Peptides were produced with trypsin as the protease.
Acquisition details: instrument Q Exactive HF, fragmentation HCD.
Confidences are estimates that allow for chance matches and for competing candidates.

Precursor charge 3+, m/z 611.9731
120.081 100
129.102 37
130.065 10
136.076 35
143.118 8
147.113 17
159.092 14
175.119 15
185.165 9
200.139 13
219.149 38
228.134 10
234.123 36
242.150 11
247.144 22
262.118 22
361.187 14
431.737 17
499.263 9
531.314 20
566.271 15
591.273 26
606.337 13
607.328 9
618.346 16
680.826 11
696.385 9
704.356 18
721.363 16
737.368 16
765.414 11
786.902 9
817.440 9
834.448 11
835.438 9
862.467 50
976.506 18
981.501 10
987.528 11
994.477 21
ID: NFVLSAAHC[+57.0215]LN[+0.9840]GLNFR (prob. 0.98)
Elemental formula: C81H124N24O23S
Theoretical neutral mass: 1832.8992 Da
Error: -0.9 ppm
Bonds covered: 9 of 15
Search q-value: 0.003
Source protein: Elastase, neutrophil expressed (ELANE, A0A8D1C199)
Species: Sus scrofa
Observed mass: 1832.897 Da
Order not shown by the fragments: N1-F2, S5-A7, G12-F15
Annotated peaks: 175.119 -> y1, 606.337 -> y5, 721.363 -> y6, 834.448 -> y7, 994.477 -> y8, 566.271 -> y9^2, 680.826 -> y12^2, 737.368 -> y13^2, 786.902 -> y14^2, 262.118 -> b2, 361.187 -> b3, 234.123 -> a2, 120.081 -> immonium F